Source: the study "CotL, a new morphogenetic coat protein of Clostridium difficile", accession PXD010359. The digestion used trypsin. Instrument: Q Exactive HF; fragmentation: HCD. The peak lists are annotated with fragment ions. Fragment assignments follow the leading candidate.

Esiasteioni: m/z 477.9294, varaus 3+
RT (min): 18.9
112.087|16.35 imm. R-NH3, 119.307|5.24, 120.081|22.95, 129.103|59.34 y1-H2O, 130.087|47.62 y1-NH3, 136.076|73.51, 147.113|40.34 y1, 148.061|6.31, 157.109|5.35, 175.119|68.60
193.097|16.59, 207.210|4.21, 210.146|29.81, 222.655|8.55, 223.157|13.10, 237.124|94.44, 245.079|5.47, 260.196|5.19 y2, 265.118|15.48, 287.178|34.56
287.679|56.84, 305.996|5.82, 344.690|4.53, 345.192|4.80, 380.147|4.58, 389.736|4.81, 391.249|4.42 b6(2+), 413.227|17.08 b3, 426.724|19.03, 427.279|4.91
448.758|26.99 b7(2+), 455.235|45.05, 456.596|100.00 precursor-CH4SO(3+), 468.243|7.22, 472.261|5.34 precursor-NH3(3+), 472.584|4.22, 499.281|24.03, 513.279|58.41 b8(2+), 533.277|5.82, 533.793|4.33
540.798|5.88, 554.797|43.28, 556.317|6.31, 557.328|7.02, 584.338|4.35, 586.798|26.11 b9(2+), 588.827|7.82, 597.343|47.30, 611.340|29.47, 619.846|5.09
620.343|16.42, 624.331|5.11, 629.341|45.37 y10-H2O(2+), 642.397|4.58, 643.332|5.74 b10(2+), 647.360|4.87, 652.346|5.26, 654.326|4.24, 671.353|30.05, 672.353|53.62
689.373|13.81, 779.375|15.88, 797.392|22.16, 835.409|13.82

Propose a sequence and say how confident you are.
RQQIVRDEM[Oxidation]LK
Chance of being right: 0.99

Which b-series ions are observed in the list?
b3, b6, b7, b8, b9 and b10.

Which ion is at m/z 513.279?
The signal at m/z 513.279 corresponds to b8(2+), namely the first 8 residues (RQQIVRDE), charge 2+.